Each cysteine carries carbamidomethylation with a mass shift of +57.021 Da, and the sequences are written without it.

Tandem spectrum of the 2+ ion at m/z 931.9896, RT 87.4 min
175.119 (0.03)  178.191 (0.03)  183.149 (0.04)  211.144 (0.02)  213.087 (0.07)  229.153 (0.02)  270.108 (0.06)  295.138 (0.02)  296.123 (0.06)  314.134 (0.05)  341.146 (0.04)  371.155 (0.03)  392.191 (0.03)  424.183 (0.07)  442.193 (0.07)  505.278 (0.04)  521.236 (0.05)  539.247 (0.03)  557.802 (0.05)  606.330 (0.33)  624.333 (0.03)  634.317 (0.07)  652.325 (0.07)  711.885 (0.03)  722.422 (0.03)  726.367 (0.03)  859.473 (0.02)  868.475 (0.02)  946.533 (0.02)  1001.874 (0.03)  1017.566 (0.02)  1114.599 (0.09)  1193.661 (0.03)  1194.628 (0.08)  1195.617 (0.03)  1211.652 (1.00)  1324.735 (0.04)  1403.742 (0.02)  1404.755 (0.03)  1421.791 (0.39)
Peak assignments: 1211.65: y11; 1421.79: y13; 606.33: y11++; 1114.60: y10; 1194.63: y11-NH3; 442.19: b5; 634.32: b7-H2O; 424.18: b5-H2O; 213.09: int. PD; 652.33: b7; 296.12: int. PDT-H2O; 270.11: int. GPD; 314.13: int. PDT; 521.24: b6-H2O; 557.80: y10++; 183.15: int. PI-CO; 1324.74: y12; 341.15: b4; 371.16: int. GPDT; 539.25: b6; 175.12: y1; 1404.76: y13-NH3; 624.33: a7; 722.42: y6; 859.47: y7; 211.14: int. PI
Assignment: AGPDTPIPPASHFSLSLR, 0.99
Formula: C84H131N23O25 | Theoretical neutral mass: 1861.9686 Da | Matched intensity: 89% | Bonds covered: 8 of 17 | Source protein: Inositol polyphosphate 5-phosphatase K (INPP5K, Q9BT40) | Residues: 281-298 | Species: Homo sapiens | Order taken from the database: A1-D4, P9-S11, F13-L17

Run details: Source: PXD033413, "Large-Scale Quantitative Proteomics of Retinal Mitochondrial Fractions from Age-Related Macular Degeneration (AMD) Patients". Organism: Homo sapiens. Recorded for this sample: material: retinal pigment epithelium, organelle-enriched fraction; clinical group: no AMD (Minnesota Grading System stage 1). The digesting enzyme was trypsin. The mass spectrometer used for acquisition was Orbitrap Fusion Lumos.